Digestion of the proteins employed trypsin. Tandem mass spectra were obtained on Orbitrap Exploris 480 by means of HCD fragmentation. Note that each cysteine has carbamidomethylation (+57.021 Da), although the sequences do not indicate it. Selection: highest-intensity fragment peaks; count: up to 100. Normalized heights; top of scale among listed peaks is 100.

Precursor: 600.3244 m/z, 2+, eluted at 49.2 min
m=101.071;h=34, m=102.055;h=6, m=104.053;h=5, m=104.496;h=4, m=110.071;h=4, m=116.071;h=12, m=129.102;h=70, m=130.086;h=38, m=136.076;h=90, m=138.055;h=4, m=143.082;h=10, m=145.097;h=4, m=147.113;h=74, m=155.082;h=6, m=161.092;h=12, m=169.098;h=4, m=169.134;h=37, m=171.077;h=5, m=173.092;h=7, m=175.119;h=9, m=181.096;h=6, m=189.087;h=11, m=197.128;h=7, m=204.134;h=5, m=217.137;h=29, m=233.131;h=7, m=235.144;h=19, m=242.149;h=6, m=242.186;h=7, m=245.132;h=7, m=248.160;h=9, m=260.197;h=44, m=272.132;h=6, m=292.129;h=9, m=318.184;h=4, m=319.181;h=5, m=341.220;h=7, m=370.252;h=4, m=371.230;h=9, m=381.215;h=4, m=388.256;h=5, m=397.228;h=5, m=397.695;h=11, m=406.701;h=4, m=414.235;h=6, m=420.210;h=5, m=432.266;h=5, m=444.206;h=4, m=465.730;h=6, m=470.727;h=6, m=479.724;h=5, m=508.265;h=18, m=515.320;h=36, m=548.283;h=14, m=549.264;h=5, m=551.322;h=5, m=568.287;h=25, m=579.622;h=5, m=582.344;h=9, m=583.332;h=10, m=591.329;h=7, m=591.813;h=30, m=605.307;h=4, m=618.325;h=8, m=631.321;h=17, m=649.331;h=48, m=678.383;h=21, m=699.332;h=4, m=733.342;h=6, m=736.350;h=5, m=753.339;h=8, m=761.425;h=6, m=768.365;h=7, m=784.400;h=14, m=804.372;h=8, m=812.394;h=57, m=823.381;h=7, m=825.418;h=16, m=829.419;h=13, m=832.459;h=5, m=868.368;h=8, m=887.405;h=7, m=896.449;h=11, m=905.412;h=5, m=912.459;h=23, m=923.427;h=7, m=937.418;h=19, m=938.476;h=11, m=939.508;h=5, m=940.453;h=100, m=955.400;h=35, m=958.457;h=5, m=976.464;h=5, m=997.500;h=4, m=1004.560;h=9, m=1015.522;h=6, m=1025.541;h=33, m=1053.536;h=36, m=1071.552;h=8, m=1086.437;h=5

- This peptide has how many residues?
  9 residues in total.

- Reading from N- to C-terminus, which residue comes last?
  Lysine [K].

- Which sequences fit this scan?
  RDLYTYQLK (confident, 99%)

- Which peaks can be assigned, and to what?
  b7 = 940.453 | Imm-Y = 136.076 | y1 = 147.113 | y1-H2O = 129.102 | b6 = 812.394 | b5 = 649.331 | y2 = 260.197 | y1-NH3 = 130.086 | b8 = 1053.536 | Imm-Q = 101.071 | a8 = 1025.541 | p-NH3++ = 591.813 | a7 = 912.459 | b5-H2O = 631.321 | a6 = 784.400 | b4 = 548.283 | b6-H2O++ = 397.695 | y3-NH3 = 371.230 | internal YQ = 292.129 | b7-NH3 = 923.427 | y2-H2O = 242.186 | b7++ = 470.727 | b2 = 272.132 | internal QL = 242.149 | y3 = 388.256 | y4 = 551.322 | b6++ = 406.701
Probable second peptide in the scan: STTDKAEATAM(ox)YPGITK (3+, m/z 600.96): b2 = 189.087 | y2 = 248.160 | y5 = 515.320 | y6 = 678.383 | b7 = 733.342 | b8 = 804.372 | y7 = 825.418 | b10 = 976.464 | y9 = 997.500